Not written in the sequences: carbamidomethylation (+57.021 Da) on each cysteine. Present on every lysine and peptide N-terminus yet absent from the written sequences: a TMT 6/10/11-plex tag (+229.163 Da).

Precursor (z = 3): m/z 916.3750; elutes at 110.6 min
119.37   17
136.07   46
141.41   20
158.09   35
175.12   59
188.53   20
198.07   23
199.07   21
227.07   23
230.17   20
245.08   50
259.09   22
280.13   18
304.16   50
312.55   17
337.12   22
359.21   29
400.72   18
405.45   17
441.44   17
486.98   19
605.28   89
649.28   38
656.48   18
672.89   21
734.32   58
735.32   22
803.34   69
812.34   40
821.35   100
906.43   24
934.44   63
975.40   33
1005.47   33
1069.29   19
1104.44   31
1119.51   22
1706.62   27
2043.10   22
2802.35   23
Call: EMDESLANLS[Phospho]EDEYYSEEER (99%)
Modified residues: phosphorylation on S10
Species: Homo sapiens
Neutral mass: 2746.103 Da
Matched peaks:
119.37   17 <none>
136.07   46 <imm. Y>
141.41   20 <none>
158.09   35 <y1-17>
175.12   59 <y1>
188.53   20 <none>
198.07   23 <none>
199.07   21 <none>
227.07   23 <internal DE-18>
230.17   20 <tag ion>
245.08   50 <internal DE>
259.09   22 <internal EE>
280.13   18 <none>
304.16   50 <y2>
312.55   17 <none>
337.12   22 <none>
359.21   29 <b1>
400.72   18 <none>
405.45   17 <none>
441.44   17 <none>
486.98   19 <none>
605.28   89 <b3>
649.28   38 <y5>
656.48   18 <none>
672.89   21 <none>
734.32   58 <b4>
735.32   22 <none>
803.34   69 <b5-18>
812.34   40 <y6>
821.35   100 <b5>
906.43   24 <none>
934.44   63 <b6>
975.40   33 <y7>
1005.47   33 <b7>
1069.29   19 <none>
1104.44   31 <y8>
1119.51   22 <b8>
1706.62   27 <none>
2043.10   22 <none>
2802.35   23 <none>

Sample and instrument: Sampled organism(s): Homo sapiens. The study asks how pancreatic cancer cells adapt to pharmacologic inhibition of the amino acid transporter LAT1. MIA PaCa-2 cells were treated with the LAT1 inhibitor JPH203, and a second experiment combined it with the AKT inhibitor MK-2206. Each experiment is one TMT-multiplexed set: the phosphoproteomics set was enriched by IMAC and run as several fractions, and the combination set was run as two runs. Cell lysates digested, labelled with tandem mass tags, phosphopeptides enriched by immobilized metal affinity chromatography (stepwise elution fractions); LC-MS/MS on a Q Exactive with MS2-based TMT quantitation. Sample conditions: strain: MIA PaCa-2; material: cells. The digesting enzyme was trypsin. Which instrument? Q Exactive.